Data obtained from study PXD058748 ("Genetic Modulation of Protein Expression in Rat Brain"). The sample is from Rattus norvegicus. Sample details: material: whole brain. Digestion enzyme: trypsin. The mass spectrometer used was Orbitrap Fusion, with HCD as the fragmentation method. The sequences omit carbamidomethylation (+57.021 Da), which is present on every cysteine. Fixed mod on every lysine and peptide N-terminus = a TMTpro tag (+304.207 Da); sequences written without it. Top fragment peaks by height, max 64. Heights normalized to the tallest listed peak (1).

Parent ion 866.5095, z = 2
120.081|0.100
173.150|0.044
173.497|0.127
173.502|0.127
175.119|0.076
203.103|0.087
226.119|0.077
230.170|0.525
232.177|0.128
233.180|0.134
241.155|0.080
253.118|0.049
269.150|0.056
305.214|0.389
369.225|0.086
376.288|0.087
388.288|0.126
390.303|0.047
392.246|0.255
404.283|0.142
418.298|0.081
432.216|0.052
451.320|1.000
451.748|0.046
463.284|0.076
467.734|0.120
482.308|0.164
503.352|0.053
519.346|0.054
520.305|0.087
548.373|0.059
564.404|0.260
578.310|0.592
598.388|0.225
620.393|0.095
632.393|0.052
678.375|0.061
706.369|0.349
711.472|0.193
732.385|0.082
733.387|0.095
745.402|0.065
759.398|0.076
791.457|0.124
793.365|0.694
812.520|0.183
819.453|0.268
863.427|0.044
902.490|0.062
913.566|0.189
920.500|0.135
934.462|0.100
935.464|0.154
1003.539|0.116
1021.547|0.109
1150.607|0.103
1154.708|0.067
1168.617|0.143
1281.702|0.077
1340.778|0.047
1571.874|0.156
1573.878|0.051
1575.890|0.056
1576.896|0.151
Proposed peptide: SADQLTTFLK (99%)
Theoretical neutral mass: 1731.0064 Da
Bonds covered: 9 of 9
Stretches of unproven order: none
Ion assignments: y1 at 451.320, y2 at 564.404, y3 at 711.472, y4 at 812.520, y5 at 913.566, y7 at 1154.708, y9 at 1340.778, b1 at 392.246, b2 at 463.284, b3 at 578.310, b4 at 706.369, b5 at 819.453, b6 at 920.500, b7 at 1021.547, b8 at 1168.617, b9 at 1281.702, b6-H2O at 902.490, b7-H2O at 1003.539, b8-H2O at 1150.607, a4 at 678.375, a5 at 791.457, int. TT at 203.103, immonium F at 120.081, tag ion at 305.214